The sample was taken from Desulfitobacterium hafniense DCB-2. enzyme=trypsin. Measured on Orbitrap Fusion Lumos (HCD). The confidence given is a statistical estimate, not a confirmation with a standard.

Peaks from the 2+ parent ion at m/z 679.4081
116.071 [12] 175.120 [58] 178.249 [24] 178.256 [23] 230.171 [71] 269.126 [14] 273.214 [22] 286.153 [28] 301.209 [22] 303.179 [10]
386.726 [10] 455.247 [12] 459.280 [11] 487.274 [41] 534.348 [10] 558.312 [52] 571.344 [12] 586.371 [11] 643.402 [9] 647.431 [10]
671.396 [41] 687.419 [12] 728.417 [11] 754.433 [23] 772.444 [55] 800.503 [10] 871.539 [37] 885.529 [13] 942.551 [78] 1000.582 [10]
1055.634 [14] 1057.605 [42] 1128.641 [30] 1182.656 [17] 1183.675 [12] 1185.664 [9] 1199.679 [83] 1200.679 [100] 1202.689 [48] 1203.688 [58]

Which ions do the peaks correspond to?
y1 at 175.120 | intact tag at 230.171 | a1 at 273.214 | y2-17 at 286.153 | b1 at 301.209 | y2 at 303.179 | a3 at 459.280 | b3 at 487.274 | b4 at 558.312 | y5 at 586.371 | a5 at 643.402 | b5 at 671.396 | y6 at 687.419 | b6-18 at 754.433 | b6 at 772.444 | y7 at 800.503 | y8 at 871.539 | b7 at 885.529 | b8 at 942.551 | y9 at 1000.582 | b9 at 1055.634 | y10 at 1057.605

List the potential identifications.
(tmt)-AGEAITLGIQR
Confidence in the match: confident

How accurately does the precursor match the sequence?
From the calculated m/z, 679.4037, an error of +6.5 ppm follows.

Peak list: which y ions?
y1, y2, y5, y6, y7, y8, y9 and y10.

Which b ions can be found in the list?
b1, b3, b4, b5, b6, b7, b8 and b9.